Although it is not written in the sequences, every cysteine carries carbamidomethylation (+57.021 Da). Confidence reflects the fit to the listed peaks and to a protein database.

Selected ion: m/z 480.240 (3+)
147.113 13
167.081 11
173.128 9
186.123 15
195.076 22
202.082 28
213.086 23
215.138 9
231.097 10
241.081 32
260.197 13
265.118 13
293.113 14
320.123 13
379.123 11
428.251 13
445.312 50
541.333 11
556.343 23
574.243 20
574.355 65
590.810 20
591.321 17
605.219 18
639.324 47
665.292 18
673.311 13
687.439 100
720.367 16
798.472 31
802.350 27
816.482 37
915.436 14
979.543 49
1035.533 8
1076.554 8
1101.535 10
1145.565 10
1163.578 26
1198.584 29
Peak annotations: 147.113 = y1+ +K, 260.197 = y2+ +I, 445.312 = y4+ +GK, 574.355 = y5+ +E, 687.439 = y6+ +L, 816.482 = y7+ +E, 979.543 = y8+ +Y, 590.810 = y10++ +SN, 556.343 = y5-H2O+, 798.472 = y7-H2O+, 1076.554 = y9-NH3+, 241.081 = b2-H2O+, 605.219 = b5-H2O+, 231.097 = a2+, 186.123 = int(GK), 202.082 = int(SN), 265.118 = int(YE-CO), 293.113 = int(YE), 428.251 = int(LEGK)
Top hit: EESNYELEGKIK (0.99)
Modifications: none
Molecular formula: C62H99N15O24
Explained intensity: 60%
Bonds covered: 8 of 11
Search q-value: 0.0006
Protein: Keratin, type I cytoskeletal 10 (KRT10, P13645)
Neutral mass: 1437.698 Da
Termini: one end was not made by the enzyme

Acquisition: The sample originates from Homo sapiens. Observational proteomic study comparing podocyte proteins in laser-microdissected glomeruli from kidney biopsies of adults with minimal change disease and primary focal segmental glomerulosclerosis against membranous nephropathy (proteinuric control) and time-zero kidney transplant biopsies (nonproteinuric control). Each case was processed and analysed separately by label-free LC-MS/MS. Recorded for this sample: material: kidney glomeruli (laser-microdissected, FFPE biopsy); clinical group: control (time zero kidney transplant). The proteins underwent trypsin digestion. Recorded on Q Exactive.